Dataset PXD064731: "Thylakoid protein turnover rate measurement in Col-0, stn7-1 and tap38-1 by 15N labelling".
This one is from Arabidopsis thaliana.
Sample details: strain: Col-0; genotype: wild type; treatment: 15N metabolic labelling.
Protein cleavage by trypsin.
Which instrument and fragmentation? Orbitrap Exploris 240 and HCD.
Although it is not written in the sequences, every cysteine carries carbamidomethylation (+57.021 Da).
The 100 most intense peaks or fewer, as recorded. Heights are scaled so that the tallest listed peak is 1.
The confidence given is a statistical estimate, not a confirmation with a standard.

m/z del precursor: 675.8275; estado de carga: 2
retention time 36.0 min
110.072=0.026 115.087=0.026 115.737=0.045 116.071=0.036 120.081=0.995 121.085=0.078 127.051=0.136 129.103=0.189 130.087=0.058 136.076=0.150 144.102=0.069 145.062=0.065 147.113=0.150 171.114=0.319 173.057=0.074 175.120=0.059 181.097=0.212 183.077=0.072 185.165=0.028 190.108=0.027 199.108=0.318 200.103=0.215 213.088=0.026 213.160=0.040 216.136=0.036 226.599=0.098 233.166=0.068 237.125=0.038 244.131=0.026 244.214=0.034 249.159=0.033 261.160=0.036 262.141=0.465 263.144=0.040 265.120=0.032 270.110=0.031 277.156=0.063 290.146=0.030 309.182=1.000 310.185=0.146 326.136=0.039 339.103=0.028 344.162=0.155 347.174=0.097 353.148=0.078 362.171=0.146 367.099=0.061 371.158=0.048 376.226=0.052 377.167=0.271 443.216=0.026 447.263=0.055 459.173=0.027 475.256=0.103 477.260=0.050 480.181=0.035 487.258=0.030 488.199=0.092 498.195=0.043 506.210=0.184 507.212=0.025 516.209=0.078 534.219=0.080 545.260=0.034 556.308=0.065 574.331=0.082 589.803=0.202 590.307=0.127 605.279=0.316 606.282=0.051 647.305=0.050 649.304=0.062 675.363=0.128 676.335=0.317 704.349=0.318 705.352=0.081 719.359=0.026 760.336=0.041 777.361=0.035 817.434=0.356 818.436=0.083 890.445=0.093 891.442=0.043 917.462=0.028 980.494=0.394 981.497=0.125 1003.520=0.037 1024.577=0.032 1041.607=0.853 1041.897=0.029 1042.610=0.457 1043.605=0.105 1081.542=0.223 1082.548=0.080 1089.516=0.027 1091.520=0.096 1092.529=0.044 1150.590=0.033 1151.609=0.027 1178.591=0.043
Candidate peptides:
- GDPTYLVVEN(+0.98)DK [99%]
Elemental formula: C59H91N13O23
Precursor error: +4.0 ppm
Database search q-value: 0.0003
Measured neutral mass: 1349.640 Da
Interpreted peaks: 129.103: y_1-18, 130.087: y_1-17, 136.076: immonium Y, 145.062: a_2, 147.113: y_1, 173.057: b_2, 244.131: y_2-18, 262.141: y_2, 263.144: y_2 M+1, 270.110: b_3, 344.162: y_6-17^2, 353.148: b_4-18, 362.171: int. PTY, 371.158: b_4, 376.226: int. YLV, 377.167: y_3, 443.216: int. VVEN(+0.98), 459.173: int. VEN(+0.98)D, 475.256: int. PTYL, 488.199: y_4-18, 506.210: y_4, 507.212: y_4 M+1, 516.209: b_5-18, 534.219: b_5, 589.803: y_10^2, 590.307: y_10^2 M+1, 605.279: y_5, 606.282: y_5 M+1, 647.305: b_6, 704.349: y_6, 705.352: y_6 M+1, 817.434: y_7, 818.436: y_7 M+1, 980.494: y_8, 981.497: y_8 M+1, 1081.542: y_9, 1082.548: y_9 M+1, 1089.516: b_10, 1178.591: y_10